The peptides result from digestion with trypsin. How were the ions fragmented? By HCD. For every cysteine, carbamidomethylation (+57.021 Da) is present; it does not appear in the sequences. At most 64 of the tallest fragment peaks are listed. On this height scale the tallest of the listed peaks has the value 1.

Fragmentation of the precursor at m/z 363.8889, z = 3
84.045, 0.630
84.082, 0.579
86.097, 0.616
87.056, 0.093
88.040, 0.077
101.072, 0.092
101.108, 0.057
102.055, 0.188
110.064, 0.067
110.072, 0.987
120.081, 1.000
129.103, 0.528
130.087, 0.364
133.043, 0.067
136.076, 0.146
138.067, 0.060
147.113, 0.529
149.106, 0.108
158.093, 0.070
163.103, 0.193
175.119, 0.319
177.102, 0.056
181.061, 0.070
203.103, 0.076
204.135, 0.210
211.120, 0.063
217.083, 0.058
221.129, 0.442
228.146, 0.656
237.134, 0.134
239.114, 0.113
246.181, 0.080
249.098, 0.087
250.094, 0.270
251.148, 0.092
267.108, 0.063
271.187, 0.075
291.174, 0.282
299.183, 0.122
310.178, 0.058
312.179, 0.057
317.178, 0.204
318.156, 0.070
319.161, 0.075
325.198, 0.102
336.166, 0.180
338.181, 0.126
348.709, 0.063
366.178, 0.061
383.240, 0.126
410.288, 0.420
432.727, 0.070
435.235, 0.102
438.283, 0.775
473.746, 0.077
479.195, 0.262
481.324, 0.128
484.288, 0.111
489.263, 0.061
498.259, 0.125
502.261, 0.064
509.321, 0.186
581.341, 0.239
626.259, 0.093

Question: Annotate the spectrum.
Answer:
m/z 110.072: imm(H)
m/z 438.283: b4+
m/z 228.146: b2+
m/z 86.097: imm(L/I)
m/z 84.082: imm(K-NH3)
m/z 147.113: y1+
m/z 129.103: y1-H2O+
m/z 410.288: a4+
m/z 130.087: y1-NH3+
m/z 291.174: y5++
m/z 581.341: y5+
m/z 163.103: b3++
m/z 509.321: b5+
m/z 336.166: PTH internal
m/z 481.324: a5+
m/z 338.181: THV internal
m/z 383.240: y3+
m/z 484.288: y4+
m/z 325.198: b3+
m/z 435.235: PTHV internal
m/z 246.181: y2+
m/z 318.156: PTH-H2O internal
m/z 211.120: b2-NH3+
m/z 101.108: imm(K)

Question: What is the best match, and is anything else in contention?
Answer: RAPLAPTHVK
Probability correct: 99%
Close rivals: none in contention

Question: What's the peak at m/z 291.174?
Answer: m/z 291.174 is labelled y5++, which refers to the last 5 residues (PTHVK), charge 2+.

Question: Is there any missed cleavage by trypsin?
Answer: 1 missed, following R1.

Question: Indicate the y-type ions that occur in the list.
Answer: y1, y2, y3, y4 and y5.